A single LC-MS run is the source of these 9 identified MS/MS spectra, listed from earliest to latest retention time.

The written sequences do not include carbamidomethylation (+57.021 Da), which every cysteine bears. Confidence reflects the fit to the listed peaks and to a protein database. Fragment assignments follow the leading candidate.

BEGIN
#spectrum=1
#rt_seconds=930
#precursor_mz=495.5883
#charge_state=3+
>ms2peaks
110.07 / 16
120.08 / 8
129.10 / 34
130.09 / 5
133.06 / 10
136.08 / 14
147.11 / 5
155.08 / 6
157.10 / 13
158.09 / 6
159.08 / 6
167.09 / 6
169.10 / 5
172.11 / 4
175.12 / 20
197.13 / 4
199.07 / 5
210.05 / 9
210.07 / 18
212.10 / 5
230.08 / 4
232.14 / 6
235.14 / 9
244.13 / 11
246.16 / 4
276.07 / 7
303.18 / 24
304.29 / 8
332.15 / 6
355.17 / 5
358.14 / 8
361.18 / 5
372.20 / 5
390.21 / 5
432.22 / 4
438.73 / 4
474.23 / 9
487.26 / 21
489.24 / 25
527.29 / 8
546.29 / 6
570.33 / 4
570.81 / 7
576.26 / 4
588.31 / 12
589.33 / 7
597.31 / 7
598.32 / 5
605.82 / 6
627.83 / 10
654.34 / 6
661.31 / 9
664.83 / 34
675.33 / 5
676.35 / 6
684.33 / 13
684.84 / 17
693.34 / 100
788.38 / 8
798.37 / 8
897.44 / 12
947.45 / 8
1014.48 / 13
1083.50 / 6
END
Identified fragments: y1 +R at 175.12 | y2 +Q at 303.18 | y3 +E at 432.22 | y4 +G at 489.24 | y5 +V at 588.31 | y7 +AE at 788.38 | y9 +PE at 1014.48 | y12 2+ +SAR at 664.83 | y13 2+ +G at 693.34 | b2 +VG at 157.10 | b9 at 897.44 | y1-NH3 at 158.09 | y13-H2O 2+ at 684.33 | a2 at 129.10 | internal-SA at 159.08 | internal-GSAR at 372.20 | y13-H2O 2+ M+1 at 684.84
Top candidate: VGSARPEAEVGEQR - 99%
Theoretical neutral mass: 1483.7379 Da
Precursor mass error: +3.5 ppm
Observed mass: 1483.743 Da
Order not fixed by the main ion series: S3-R5, P6-E7, A8-E9

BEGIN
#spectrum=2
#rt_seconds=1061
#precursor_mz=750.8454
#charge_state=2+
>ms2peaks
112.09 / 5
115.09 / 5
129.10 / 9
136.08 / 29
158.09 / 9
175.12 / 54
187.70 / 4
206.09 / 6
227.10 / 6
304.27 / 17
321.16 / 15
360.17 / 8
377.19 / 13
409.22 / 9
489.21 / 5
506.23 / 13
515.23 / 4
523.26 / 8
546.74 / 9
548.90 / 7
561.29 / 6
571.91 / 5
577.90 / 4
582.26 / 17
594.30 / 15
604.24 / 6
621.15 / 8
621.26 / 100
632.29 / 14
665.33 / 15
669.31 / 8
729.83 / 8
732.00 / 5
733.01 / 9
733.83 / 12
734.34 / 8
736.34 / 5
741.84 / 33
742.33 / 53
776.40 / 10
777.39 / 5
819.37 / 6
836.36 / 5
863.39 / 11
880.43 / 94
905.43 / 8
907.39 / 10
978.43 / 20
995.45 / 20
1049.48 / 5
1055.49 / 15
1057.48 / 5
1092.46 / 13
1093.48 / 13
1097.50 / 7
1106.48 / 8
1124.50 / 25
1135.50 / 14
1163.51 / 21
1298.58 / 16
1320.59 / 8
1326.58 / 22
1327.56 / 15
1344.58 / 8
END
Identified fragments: y1 +R at 175.12 | y3 +AY at 409.22 | y4 +N at 523.26 | y5 +A at 594.30 | y6 +A at 665.33 | y8 +QS at 880.43 | y9 +D at 995.45 | y10 +E at 1124.50 | y12 2+ +GR at 669.31 | b3 +YGR at 377.19 | b4 +E at 506.23 | b5 +D at 621.26 | b7 +QS at 836.36 | b8 +A at 907.39 | b9 +A at 978.43 | b10 +N at 1092.46 | b10 2+ at 546.74 | b11 +A at 1163.51 | b11 2+ at 582.26 | b12 +Y at 1326.58 | y1-NH3 at 158.09 | y2-NH3 at 321.16 | y8-NH3 at 863.39 | y10-H2O at 1106.48 | y11-NH3 2+ at 632.29 | y12-NH3 at 1320.59 | b3-NH3 at 360.17 | b4-NH3 at 489.21 | b5-NH3 at 604.24 | a12 at 1298.58 | precursor-H2O 2+ at 741.84 | precursor-NH3 2+ at 742.33 | R-NH3 immonium at 112.09 | Y immonium at 136.08
Top candidate: YGREDQSAANAYR - 99%
Theoretical neutral mass: 1499.6753 Da
Precursor mass error: +0.6 ppm
Observed mass: 1499.676 Da
Order not fixed by the main ion series: G2-R3, Q6-S7

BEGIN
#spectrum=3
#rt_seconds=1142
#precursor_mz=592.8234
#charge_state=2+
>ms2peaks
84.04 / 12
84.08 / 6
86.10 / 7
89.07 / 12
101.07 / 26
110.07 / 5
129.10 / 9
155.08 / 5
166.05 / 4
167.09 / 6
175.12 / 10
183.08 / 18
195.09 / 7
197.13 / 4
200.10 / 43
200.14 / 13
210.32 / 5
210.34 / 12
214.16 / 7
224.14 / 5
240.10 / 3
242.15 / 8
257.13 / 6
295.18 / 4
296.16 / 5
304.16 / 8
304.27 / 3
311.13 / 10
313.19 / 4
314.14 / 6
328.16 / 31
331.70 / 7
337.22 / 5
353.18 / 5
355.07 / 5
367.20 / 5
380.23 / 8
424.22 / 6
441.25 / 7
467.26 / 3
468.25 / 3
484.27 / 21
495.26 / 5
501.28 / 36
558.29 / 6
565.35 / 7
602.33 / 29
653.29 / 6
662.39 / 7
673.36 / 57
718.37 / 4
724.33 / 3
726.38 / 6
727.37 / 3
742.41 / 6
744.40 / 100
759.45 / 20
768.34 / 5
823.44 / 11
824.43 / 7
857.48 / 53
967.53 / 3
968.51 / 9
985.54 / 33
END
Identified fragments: y1 +R at 175.12 | y5 at 501.28 | y6 +T at 602.33 | y7 +A at 673.36 | y8 +A at 744.40 | y9 +L at 857.48 | y10 +Q at 985.54 | b2 +AQ at 200.10 | b3 +Q at 328.16 | b4 +L at 441.25 | y8-NH3 at 727.37 | y10-H2O at 967.53 | y10-NH3 at 968.51 | y10-H2O 2+ at 484.27 | b2-NH3 at 183.08 | b3-NH3 at 311.13 | b4-NH3 at 424.22 | b5-NH3 at 495.26 | internal-QL-CO at 214.16 | internal-QL at 242.15 | internal-QQ at 257.13 | internal-QLA at 313.19 | Q-NH3 immonium at 84.04 | L/I immonium at 86.10 | Q immonium at 101.07
Top candidate: AQQLAATPASAR - 99%
Theoretical neutral mass: 1183.6309 Da
Precursor mass error: +1.1 ppm
Observed mass: 1183.632 Da
Order not fixed by the main ion series: A1-Q2, P8-A11

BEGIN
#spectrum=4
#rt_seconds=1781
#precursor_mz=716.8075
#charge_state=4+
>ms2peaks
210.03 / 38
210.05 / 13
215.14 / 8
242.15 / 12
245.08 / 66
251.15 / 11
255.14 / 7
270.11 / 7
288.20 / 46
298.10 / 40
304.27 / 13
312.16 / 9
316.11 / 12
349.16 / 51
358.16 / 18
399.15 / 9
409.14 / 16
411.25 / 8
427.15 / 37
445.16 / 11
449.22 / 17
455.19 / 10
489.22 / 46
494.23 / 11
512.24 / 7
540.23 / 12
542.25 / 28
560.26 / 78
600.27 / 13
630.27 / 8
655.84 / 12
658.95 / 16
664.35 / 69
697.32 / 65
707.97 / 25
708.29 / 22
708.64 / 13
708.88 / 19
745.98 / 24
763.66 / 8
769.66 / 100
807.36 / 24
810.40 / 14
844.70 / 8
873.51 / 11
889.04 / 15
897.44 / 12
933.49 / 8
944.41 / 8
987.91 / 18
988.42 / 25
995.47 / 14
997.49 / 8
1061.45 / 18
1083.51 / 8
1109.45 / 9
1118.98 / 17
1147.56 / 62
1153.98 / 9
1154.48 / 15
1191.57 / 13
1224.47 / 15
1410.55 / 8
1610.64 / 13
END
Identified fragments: y4 at 489.22 | y5 +A at 560.26 | y6 +H at 697.32 | y6 2+ at 349.16 | y7 +L at 810.40 | y8 +S at 897.44 | y8 2+ at 449.22 | y10 +GE at 1083.51 | y10 2+ at 542.25 | y17 2+ at 944.41 | y18 2+ +S at 987.91 | y18 3+ at 658.95 | y19 2+ +F at 1061.45 | y19 3+ at 707.97 | y20 3+ +N at 745.98 | y21 2+ +A at 1153.98 | y21 3+ at 769.66 | y22 3+ +I at 807.36 | b3 +EAD at 316.11 | b4 +E at 445.16 | y2-NH3 at 255.14 | b3-H2O at 298.10 | b4-H2O at 427.15 | b5-H2O at 540.23 | internal-DE at 245.08 | internal-LH at 251.15 | y18 2+ M+1 at 988.42 | y21 2+ M+1 at 1154.48
Top candidate: EADEIANFSSSRDEDDGESLHAGCPR - 99%
Theoretical neutral mass: 2863.1951 Da
Precursor mass error: +2.0 ppm
Observed mass: 2863.201 Da
Order not fixed by the main ion series: E1-D3, S10-D16, G17-E18, G23-R26

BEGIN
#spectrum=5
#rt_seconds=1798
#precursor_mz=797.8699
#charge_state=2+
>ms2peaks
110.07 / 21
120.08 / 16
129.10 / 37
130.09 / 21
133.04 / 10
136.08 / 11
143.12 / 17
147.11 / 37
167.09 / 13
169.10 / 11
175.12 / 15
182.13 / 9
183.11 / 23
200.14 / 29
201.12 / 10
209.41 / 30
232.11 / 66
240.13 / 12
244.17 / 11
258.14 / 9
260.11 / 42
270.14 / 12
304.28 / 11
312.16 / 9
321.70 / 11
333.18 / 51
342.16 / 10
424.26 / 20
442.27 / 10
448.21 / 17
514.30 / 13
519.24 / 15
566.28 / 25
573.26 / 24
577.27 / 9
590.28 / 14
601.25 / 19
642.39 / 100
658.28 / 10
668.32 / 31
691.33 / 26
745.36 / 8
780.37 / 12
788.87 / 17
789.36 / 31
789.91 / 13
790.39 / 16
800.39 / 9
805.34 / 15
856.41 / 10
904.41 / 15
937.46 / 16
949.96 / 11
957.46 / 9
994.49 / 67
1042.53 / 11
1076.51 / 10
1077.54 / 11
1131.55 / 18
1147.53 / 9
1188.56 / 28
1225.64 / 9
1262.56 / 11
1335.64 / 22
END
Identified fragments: y1 +K at 147.11 | y3 +GE at 333.18 | y4 +D at 448.21 | y5 +A at 519.24 | y6 +A at 590.28 | y7 +T at 691.33 | y8 +V at 790.39 | y9 +F at 937.46 | y10 +G at 994.49 | y11 +H at 1131.55 | y11 2+ at 566.28 | y12 +G at 1188.56 | y13 +F at 1335.64 | y13 2+ at 668.32 | b2 +CV at 260.11 | b5 +FGH at 601.25 | b6 +G at 658.28 | b7 +F at 805.34 | b8 +V at 904.41 | b10 +TA at 1076.51 | b11 +A at 1147.53 | b12 +D at 1262.56 | y1-H2O at 129.10 | y1-NH3 at 130.09 | y2-H2O at 258.14 | y6-NH3 at 573.26 | a1 at 133.04 | a2 at 232.11 | precursor-H2O 2+ at 788.87 | precursor-NH3 2+ at 789.36 | internal-VT-H2O at 183.11 | internal-VT at 201.12 | internal-FGH at 342.16 | H immonium at 110.07 | F immonium at 120.08
Top candidate: CVFGHGFVTAADGEK - 99%
Theoretical neutral mass: 1593.7246 Da
Precursor mass error: +0.4 ppm
Observed mass: 1593.725 Da
Order not fixed by the main ion series: C1-V2, G13-E14

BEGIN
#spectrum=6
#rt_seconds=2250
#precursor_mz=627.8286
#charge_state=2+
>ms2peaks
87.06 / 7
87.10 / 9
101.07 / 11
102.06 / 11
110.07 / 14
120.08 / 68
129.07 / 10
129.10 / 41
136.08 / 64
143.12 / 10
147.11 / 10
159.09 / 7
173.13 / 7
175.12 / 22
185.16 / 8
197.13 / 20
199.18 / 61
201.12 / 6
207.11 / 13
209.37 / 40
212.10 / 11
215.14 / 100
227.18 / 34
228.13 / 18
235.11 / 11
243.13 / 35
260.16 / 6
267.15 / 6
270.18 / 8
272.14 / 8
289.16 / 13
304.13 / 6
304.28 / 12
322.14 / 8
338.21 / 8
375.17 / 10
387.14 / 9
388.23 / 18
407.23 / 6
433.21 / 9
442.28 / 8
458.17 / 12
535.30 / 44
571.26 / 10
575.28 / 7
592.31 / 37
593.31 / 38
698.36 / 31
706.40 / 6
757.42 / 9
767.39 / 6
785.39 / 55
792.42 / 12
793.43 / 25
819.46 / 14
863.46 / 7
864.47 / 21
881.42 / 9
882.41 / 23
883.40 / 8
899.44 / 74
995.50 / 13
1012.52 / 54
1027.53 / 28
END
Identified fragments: y1 +R at 175.12 | y2 +N at 289.16 | y3 +V at 388.23 | y4 +F at 535.30 | y5 +Y at 698.36 | y6 +S at 785.39 | y7 +N at 899.44 | y8 +L at 1012.52 | b2 +EI at 243.13 | y2-NH3 at 272.14 | y6-H2O at 767.39 | y7-H2O at 881.42 | y7-NH3 at 882.41 | y8-NH3 at 995.50 | b3-H2O at 338.21 | a1 at 102.06 | a2 at 215.14 | internal-IL-CO at 199.18 | internal-IL at 227.18 | internal-LN at 228.13 | N immonium at 87.06 | F immonium at 120.08 | Y immonium at 136.08
Top candidate: EILNSYFVNR - 99%
Theoretical neutral mass: 1253.6404 Da
Precursor mass error: +1.8 ppm
Observed mass: 1253.643 Da
Order not fixed by the main ion series: E1-I2

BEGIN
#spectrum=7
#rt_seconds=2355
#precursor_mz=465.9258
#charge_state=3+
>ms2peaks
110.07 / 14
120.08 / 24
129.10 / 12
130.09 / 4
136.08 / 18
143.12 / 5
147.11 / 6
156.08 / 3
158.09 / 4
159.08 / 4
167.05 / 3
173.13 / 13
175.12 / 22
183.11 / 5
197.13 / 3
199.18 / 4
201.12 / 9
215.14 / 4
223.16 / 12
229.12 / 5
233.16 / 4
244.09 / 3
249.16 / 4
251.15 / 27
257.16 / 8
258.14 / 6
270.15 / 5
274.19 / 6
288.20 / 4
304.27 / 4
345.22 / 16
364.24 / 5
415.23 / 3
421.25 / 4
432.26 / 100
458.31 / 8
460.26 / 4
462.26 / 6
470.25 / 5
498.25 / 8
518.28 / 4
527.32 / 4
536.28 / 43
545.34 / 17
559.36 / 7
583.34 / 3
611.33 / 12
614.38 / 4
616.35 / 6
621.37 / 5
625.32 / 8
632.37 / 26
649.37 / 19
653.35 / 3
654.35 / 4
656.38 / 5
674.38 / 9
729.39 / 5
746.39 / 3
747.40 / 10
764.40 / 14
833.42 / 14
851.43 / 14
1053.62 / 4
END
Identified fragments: y1 +R at 175.12 | y2 +V at 274.19 | y3 +A at 345.22 | y4 +S at 432.26 | y5 +L at 545.34 | y6 +S at 632.37 | y7 +D at 747.40 | b2 +HL at 251.15 | b3 +L at 364.24 | b4 +G at 421.25 | b5 +D at 536.28 | b6 +L at 649.37 | b7 +D at 764.40 | b8 +S at 851.43 | b12 2+ at 611.33 | y1-NH3 at 158.09 | y2-NH3 at 257.16 | y4-NH3 at 415.23 | y7-H2O at 729.39 | b5-H2O at 518.28 | b8-H2O at 833.42 | a2 at 223.16 | a6 at 621.37 | internal-SA at 159.08 | internal-SL-CO at 173.13 | internal-SL-H2O at 183.11 | internal-SL at 201.12 | internal-DL at 229.12 | internal-SAV at 258.14 | H immonium at 110.07
Top candidate: HLLGDLDSLSAVR - 99%
Theoretical neutral mass: 1394.7518 Da
Precursor mass error: +2.7 ppm
Observed mass: 1394.756 Da
Order not fixed by the main ion series: H1-L2

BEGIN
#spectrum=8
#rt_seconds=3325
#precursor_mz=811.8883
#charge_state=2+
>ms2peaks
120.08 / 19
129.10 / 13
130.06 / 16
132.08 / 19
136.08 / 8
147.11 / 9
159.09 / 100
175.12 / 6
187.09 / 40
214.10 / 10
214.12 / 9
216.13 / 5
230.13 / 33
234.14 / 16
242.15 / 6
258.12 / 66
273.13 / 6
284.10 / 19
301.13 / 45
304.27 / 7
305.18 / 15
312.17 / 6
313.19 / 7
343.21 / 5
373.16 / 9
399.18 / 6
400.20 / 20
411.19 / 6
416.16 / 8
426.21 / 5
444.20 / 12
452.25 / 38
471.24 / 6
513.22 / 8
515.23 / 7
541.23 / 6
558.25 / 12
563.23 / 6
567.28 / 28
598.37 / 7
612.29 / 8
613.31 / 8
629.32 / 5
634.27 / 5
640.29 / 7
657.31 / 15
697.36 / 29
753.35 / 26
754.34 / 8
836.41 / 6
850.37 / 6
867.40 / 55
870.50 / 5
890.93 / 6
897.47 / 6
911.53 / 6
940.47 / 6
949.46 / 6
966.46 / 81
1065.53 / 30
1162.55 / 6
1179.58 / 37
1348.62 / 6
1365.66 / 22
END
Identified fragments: y1 +K at 147.11 | y2 +S at 234.14 | y3 +A at 305.18 | y4 +F at 452.25 | y5 +D at 567.28 | y6 +W at 753.35 | y7 +N at 867.40 | y8 +V at 966.46 | y9 +V at 1065.53 | y10 +N at 1179.58 | y11 +W at 1365.66 | b2 +AW at 258.12 | b3 +W at 444.20 | b4 +N at 558.25 | b5 +V at 657.31 | y1-H2O at 129.10 | y2-H2O at 216.13 | y7-NH3 at 850.37 | y10-NH3 at 1162.55 | y11-NH3 at 1348.62 | b5-NH3 at 640.29 | a2 at 230.13 | a5 at 629.32 | internal-NV at 214.12 | internal-WN-CO at 273.13 | internal-WN at 301.13 | internal-NVV at 313.19 | internal-WW at 373.16 | internal-WNV at 400.20 | internal-NWD at 416.16 | internal-VNWD at 515.23 | internal-NWDF at 563.23 | F immonium at 120.08 | W immonium at 159.09
Top candidate: AWWNVVNWDFASK - 99%
Theoretical neutral mass: 1621.7678 Da
Precursor mass error: -3.5 ppm
Observed mass: 1621.762 Da
Order not fixed by the main ion series: A1-W2

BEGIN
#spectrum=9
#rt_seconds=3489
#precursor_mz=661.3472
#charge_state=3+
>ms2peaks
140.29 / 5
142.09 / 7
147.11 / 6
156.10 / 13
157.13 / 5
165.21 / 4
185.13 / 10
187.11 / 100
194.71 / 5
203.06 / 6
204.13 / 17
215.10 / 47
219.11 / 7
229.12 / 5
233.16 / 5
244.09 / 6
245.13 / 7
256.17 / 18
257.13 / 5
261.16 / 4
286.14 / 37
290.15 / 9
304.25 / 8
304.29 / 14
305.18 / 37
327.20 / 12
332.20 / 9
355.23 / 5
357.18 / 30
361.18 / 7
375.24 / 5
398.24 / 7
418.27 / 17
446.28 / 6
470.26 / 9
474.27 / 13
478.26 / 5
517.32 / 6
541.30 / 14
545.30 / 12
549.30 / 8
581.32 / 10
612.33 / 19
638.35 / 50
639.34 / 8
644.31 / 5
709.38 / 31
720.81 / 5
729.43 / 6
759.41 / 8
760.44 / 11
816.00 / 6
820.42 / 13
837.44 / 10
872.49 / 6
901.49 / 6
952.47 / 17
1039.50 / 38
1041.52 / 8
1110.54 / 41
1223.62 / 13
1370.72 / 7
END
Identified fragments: y1 +K at 147.11 | y2 +G at 204.13 | y3 +T at 305.18 | y4 +I at 418.27 | y5 +Y at 581.32 | y6 +G at 638.35 | y7 +A at 709.38 | y8 +Q at 837.44 | y9 +D at 952.47 | y10 +S at 1039.50 | y11 +A at 1110.54 | y12 +L at 1223.62 | b2 +DV at 215.10 | b3 +A at 286.14 | b4 +A at 357.18 | b5 +L at 470.26 | b6 +A at 541.30 | b7 +A at 612.33 | b8 +F at 759.41 | b9 +L at 872.49 | y8-NH3 at 820.42 | a2 at 187.11 | internal-AL-CO at 157.13 | internal-AL at 185.13 | internal-SD at 203.06 | internal-AF at 219.11 | internal-FL-CO at 233.16 | internal-DQ at 244.09 | internal-AAL at 256.17 | internal-FL at 261.16 | internal-AAF at 290.15 | internal-AALA at 327.20 | internal-AFL at 332.20 | internal-VAAL at 355.23
Top candidate: DVAALAAFLASDQAGYITGK - 99%
Theoretical neutral mass: 1981.0157 Da
Precursor mass error: +2.1 ppm
Observed mass: 1981.020 Da
Order not fixed by the main ion series: D1-V2

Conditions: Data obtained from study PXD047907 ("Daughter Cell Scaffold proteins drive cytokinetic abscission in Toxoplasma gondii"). The sample was sourced from Toxoplasma gondii GT1. Sample details: material: tachyzoites. The protein sample was treated with trypsin for digestion. Measured on Q Exactive.